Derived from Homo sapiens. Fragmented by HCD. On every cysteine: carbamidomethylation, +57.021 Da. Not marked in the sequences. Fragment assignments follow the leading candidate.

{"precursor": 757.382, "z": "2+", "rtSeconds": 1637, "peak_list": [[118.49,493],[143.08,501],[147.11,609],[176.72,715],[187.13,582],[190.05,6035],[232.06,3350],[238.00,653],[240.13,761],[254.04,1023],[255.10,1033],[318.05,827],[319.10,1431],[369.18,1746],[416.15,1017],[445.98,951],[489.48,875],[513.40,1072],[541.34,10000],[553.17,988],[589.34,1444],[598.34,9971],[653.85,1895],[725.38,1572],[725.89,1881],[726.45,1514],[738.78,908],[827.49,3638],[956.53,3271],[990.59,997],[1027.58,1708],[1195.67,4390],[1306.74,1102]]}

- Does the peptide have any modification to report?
  Yes, the peptide bears acetylation on the N-terminus and oxidation on M1.

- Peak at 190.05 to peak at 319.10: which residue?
  The residue matching the gap of 129.05 is glutamate (E), residue mass 129.04.

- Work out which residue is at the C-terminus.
  K, that is, lysine.

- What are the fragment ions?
  y1 = 147.11 | y5 = 541.34 | y7 = 726.45 | y8 = 827.49 | y9 = 956.53 | y10 = 1027.58 | y12 = 1195.67 | y12^2 = 598.34 | b1 = 190.05 | b2 = 319.10 | b3 = 416.15 | y12-H2O^2 = 589.34 | y13-H2O^2 = 653.85 | b2-CH4SO = 255.10 | p-CH4SO^2 = 725.38 | internal AA = 143.08 | internal PAA = 240.13 | internal EPAA = 369.18 | p-CH4SO^2+i = 725.89

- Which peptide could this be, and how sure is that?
  1) [Acetyl]-M[Oxidation]EPAAETGKPPTVK | almost certain